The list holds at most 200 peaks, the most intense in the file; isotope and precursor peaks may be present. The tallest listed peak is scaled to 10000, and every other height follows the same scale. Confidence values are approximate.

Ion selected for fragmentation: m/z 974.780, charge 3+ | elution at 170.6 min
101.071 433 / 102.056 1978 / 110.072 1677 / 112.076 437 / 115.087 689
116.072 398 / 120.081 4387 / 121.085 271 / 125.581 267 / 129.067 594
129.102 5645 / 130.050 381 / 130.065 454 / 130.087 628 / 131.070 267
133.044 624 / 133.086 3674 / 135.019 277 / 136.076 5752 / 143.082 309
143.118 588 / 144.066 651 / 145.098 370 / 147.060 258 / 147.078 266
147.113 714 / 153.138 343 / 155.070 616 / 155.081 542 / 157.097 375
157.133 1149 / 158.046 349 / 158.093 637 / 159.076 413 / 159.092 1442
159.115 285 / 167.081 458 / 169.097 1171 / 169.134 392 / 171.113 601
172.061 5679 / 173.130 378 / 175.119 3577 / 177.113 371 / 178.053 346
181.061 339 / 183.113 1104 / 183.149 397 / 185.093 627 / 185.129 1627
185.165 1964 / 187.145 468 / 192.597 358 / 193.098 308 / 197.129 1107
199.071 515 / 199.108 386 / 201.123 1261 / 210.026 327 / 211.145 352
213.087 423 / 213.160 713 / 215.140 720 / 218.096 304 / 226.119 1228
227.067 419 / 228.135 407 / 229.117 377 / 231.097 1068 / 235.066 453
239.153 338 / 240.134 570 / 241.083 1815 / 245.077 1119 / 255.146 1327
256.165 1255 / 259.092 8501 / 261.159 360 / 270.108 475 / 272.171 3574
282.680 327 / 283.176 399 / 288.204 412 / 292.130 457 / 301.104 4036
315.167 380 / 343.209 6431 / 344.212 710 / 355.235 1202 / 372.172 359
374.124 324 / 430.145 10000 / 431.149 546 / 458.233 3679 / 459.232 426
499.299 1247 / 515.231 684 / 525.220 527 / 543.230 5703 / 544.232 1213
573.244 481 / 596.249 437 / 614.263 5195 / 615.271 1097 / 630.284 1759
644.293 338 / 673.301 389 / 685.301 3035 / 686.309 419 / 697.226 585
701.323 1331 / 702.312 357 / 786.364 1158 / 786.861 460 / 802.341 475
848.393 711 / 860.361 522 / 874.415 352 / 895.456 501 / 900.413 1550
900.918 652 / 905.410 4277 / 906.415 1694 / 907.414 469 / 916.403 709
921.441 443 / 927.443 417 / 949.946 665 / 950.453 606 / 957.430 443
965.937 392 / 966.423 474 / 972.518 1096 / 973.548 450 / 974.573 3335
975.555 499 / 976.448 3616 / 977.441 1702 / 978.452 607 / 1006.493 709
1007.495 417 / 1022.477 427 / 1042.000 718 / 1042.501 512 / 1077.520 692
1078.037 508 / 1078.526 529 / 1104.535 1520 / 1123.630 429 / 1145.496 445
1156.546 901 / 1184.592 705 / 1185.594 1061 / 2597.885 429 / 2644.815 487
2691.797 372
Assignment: [Acetyl]-DEDETTALVC[Carbamidomethyl]DNGSGLVKAGFAGDDAPR
ID confidence: 90%
Alternative assignments: none
Mods: acetylation on the N-terminus and carbamidomethylation on C10
Bond coverage: 11 of 27
Source protein: Actin, alpha skeletal muscle (ACTA1, P68133)
Order taken from the database: E2-V17, G23-D24
Marked peaks: 175.119 y1+; 272.171 y2+; 343.209 y3+; 458.233 y4+; 630.284 y6+; 701.323 y7+; 848.393 y8+; 905.410 y9+; 976.448 y10+; 1104.535 y11+; 158.046 b1+; 158.093 y1-NH3+; 255.146 y2-NH3+; 1185.594 y12-H2O+; 130.050 a1+; 259.092 a2+; 315.167 internal GSGL; 102.056 immonium E; 120.081 immonium F; 133.044 immonium C(cam); 121.085 immonium F isotope; 344.212 y3+ isotope; 459.232 y4+ isotope; 906.415 y9+ isotope; 907.414 y9+ 2nd isotope

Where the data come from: Species: Homo sapiens. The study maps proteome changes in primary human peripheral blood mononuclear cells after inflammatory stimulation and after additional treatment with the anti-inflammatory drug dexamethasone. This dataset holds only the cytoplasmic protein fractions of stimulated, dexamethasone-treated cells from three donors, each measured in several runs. Sample conditions: material: peripheral blood mononuclear cells; treatment: inflammatory stimulation plus dexamethasone; extract: cytoplasmic proteins. Fragmentation | HCD.